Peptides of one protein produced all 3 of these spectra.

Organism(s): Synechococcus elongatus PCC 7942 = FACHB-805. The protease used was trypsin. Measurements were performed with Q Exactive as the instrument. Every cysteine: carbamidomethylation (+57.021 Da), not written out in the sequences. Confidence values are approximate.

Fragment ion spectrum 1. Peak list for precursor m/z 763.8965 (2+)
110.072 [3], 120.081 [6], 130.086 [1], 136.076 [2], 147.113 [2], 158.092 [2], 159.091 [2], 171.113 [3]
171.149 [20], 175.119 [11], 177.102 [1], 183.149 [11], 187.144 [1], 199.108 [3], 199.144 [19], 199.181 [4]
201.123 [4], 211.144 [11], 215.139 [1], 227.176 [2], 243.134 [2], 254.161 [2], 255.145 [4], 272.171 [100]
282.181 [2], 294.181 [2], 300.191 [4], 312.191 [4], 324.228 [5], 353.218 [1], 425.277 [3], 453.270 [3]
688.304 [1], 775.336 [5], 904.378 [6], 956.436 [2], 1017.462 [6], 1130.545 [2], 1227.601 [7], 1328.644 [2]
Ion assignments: 175.119 [y1 +R], 272.171 [y2 +P], 688.304 [y5 +WDD], 775.336 [y6 +S], 904.378 [y7 +E], 1017.462 [y8 +L], 1130.545 [y9 +L], 1227.601 [y10 +P], 1328.644 [y11 +T], 199.144 [b2 +VV], 300.191 [b3 +T], 158.092 [y1-NH3], 254.161 [y2-H2O], 255.145 [y2-NH3], 282.181 [b3-H2O], 171.149 [a2], 171.113 [internal TP-CO], 183.149 [internal PL-CO], 199.108 [internal TP], 199.181 [internal LL-CO], 201.123 [internal VT], 211.144 [internal PL], 215.139 [internal LE-CO], 227.176 [internal LL], 243.134 [internal LE], 294.181 [internal TPL-H2O], 312.191 [internal TPL], 324.228 [internal PLL], 425.277 [internal TPLL], 453.270 [internal PLLE], 159.091 [immonium W]
Rank 1: VVTPLLESWDDPR (0.99)

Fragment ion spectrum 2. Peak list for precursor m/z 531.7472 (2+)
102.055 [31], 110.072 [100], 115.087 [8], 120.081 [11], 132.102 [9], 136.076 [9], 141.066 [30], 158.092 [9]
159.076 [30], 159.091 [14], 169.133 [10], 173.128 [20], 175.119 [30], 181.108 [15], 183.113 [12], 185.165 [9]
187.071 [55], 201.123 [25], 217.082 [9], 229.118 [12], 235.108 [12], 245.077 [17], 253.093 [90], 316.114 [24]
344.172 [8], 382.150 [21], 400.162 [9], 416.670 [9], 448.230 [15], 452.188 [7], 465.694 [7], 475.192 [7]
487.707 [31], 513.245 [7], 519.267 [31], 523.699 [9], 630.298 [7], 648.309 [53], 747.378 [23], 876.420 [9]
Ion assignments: 175.119 [y1 +R], 448.230 [y3 +SW], 519.267 [y4 +A], 648.309 [y5 +E], 747.378 [y6 +V], 876.420 [y7 +E], 187.071 [b2 +AD], 316.114 [b3 +E], 158.092 [y1-NH3], 344.172 [y2-NH3], 630.298 [y5-H2O], 159.076 [a2], 201.123 [internal EV-CO], 217.082 [internal DE-CO], 229.118 [internal EV], 245.077 [internal DE], 102.055 [immonium E], 159.091 [immonium W]
Rank 1: ADEVEASWR (0.99)

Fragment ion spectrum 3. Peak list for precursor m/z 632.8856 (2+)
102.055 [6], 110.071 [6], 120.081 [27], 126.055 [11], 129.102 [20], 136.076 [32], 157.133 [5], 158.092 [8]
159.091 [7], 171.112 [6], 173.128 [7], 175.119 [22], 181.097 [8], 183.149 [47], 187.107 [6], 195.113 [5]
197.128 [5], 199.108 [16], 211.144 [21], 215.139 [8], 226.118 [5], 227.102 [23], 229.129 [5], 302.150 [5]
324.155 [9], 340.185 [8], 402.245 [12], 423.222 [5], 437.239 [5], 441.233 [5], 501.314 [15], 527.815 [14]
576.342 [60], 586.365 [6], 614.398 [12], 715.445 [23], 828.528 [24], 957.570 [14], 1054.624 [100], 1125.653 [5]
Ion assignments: 175.119 [y1 +R], 402.245 [y4 +GVA], 501.314 [y5 +V], 614.398 [y6 +I], 715.445 [y7 +T], 828.528 [y8 +L], 957.570 [y9 +E], 1054.624 [y10 +P], 527.815 [y10 2+], 576.342 [y11 2+ +P], 211.144 [b2 +LP], 437.239 [b4 +PE], 158.092 [y1-NH3], 229.129 [y2-NH3], 183.149 [a2], 171.112 [internal VA], 195.113 [internal PP], 197.128 [internal LT-H2O], 199.108 [internal PE-CO], 215.139 [internal LT], 227.102 [internal PE], 324.155 [internal PPE], 340.185 [internal PEL], 441.233 [internal PELT], 102.055 [immonium E]
Rank 1: LPPELTIVGVAR (0.99)

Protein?
Glucose-6-phosphate 1-dehydrogenase (zwf, P29686).

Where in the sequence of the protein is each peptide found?
LPPELTIVGVAR (52-63), ADEVEASWR (458-466), VVTPLLESWDDPR (467-479).

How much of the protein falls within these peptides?
Of 511 residues, they cover 34 (7%).